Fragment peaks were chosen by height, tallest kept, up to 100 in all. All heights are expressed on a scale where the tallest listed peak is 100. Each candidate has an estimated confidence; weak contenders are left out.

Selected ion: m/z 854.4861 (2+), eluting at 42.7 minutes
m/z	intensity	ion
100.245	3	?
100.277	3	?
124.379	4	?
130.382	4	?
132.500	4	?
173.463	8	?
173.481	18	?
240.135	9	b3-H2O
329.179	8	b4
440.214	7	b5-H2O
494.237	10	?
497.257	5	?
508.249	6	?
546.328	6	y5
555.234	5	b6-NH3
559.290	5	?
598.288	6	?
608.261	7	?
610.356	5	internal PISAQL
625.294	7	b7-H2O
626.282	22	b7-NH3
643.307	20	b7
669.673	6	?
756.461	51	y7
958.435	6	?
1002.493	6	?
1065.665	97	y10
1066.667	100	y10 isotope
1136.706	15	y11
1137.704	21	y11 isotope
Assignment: GTVAENAPIVPISAQLK - probable
Formula: C76H130N20O24
Error: +0.6 ppm
Cleavages seen: 5 of 16
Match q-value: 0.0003
Taxon: Schizosaccharomyces japonicus
Order taken from the database: G1-A4, E5-N6, P8-V10, P11-I12, S13-K17

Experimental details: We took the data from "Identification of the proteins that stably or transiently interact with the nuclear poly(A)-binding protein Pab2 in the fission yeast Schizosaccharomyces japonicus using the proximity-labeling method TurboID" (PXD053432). Organism: Schizosaccharomyces japonicus. Conditions of this sample: material: vegetative cells; genotype: Pab2-TurboID fusion; treatment: bait: Pab2-TurboID proximity labeling; extract: streptavidin enrichment of biotinylated proteins. Peptides were produced with trypsin as the protease. The measurements used Orbitrap Fusion as the mass spectrometer and HCD for fragmentation.